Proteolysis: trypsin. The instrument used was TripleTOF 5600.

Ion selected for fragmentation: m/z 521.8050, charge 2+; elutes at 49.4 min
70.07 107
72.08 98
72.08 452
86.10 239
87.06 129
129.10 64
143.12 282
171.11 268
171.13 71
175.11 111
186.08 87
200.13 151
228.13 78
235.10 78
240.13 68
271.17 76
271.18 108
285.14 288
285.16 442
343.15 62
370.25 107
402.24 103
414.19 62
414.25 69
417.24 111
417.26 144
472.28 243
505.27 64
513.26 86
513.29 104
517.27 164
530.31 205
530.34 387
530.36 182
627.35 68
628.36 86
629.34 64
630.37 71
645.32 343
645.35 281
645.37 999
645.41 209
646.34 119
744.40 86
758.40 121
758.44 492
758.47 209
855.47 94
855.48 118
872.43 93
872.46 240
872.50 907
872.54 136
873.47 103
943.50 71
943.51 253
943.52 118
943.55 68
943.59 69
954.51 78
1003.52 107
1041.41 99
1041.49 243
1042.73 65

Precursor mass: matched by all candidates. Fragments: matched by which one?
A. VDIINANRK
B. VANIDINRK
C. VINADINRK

B

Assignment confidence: firm, 99%
Fragment ions: 72.08: Imm-V; 86.10: Imm-L/I; 87.06: Imm-N; 129.10: y1-18; 143.12: a2; 171.11: b2; 285.16: b3; 417.26: y3; 472.28: y8(2+); 513.26: b5; 513.29: parent-17(2+); 530.34: y4; 627.35: y5-18; 628.36: y5-17; 645.37: y5; 758.44: y6; 855.47: y7-17; 872.50: y7; 943.52: y8